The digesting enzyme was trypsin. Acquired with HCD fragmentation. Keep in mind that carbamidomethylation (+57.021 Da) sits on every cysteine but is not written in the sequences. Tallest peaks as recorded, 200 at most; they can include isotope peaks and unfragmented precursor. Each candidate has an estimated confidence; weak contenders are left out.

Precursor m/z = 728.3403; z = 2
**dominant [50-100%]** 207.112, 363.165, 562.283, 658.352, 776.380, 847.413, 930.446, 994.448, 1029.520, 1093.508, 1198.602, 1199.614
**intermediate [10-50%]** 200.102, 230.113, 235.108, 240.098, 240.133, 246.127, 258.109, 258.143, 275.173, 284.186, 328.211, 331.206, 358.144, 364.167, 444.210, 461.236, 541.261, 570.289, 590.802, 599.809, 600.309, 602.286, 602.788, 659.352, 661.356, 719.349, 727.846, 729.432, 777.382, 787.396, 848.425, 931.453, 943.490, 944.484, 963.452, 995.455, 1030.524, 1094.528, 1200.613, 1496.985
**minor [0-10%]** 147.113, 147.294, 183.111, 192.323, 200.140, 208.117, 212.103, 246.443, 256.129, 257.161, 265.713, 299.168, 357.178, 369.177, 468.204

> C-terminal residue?
K, lysine.

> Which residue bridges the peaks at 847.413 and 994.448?
The gap amounts to 147.035; the matching residue is methionine (M) with oxidation at residue mass 147.035.

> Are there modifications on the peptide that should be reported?
Yes; oxidation on M5.

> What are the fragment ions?
y1 +K = 147.113, y2 +Q = 275.173, y4 +GE = 461.236, y5 +T = 562.283, y6 +V = 661.356, y7 +D = 776.380, y8 +A = 847.413, y9 +M[+15.9949] = 994.448, y10 +V = 1093.508, b2 +YA = 235.108, b3 +Q = 363.165, y2-H2O = 257.161, y2-NH3 = 258.143, y4-NH3 = 444.210, y10-CH4SO = 1029.520, y11-H2O²⁺ = 602.286, b9-CH4SO = 931.453, a2 = 207.112, p-H2O²⁺ = 719.349, AQ internal = 200.102, a2 isotope = 208.117, b3 isotope = 364.167, y11-H2O²⁺ isotope = 602.788, y7 isotope = 777.382, y9 isotope = 995.455, y10-CH4SO isotope = 1030.524

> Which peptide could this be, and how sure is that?
YAQVM[+15.9949]ADVTGEQK
Reliability: 99%
Likely interfering peptide: QEPGTGVEPTEVGR [z=2] - b2 = 258.109, y3 = 331.206, y6 = 658.352, y7 = 787.396, y9 = 943.490, y12 = 1198.602